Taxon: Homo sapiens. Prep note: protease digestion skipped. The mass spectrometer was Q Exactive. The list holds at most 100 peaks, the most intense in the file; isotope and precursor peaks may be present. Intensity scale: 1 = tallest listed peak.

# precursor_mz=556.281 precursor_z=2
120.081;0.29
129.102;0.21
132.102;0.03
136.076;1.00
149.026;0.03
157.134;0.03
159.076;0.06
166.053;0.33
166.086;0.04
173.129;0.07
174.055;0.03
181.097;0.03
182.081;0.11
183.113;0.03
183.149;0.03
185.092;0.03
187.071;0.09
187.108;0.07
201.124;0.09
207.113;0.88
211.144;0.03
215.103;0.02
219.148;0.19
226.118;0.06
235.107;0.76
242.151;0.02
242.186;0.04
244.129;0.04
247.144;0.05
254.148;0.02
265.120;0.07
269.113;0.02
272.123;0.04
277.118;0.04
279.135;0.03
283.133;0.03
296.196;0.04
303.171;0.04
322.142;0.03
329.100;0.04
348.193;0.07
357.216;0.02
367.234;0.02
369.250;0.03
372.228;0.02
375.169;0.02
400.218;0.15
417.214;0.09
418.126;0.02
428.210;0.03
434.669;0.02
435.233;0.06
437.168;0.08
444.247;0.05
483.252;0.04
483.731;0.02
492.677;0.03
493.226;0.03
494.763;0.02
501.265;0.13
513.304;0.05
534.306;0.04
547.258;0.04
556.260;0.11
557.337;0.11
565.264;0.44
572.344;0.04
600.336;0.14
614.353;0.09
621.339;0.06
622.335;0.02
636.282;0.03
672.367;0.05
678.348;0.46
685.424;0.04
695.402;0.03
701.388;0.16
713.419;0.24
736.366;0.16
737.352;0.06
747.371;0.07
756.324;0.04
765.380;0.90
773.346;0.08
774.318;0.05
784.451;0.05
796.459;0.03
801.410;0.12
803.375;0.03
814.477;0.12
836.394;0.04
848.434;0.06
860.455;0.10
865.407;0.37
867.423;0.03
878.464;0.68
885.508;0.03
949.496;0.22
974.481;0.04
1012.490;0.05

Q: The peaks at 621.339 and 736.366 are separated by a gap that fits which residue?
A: For a gap of 115.027, the match is aspartate (D), with residue mass 115.027.

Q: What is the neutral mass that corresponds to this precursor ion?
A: 1110.547 Da [(m/z − 1.00728) × 2].

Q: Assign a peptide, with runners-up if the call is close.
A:
  VFEDSVRIM[Oxidation] [99%]

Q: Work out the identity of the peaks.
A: y1 166.053, y2 279.135, y4 534.306, y5 621.339, y6 736.366, y7 865.407, b2 247.144, b7++ 417.214, y5-CH4SO 557.337, y6-CH4SO 672.367, y7-CH4SO 801.410, a2 219.148, a3 348.193, immonium F 120.081
Further peaks fit a co-eluting peptide: YALSIKDGVM[Oxidation] [z=2] - b2 235.107, y2 265.120, y3 322.142, y4 437.168, y5 565.264, y6 678.348, y7 765.380, y8 878.464, y9 949.496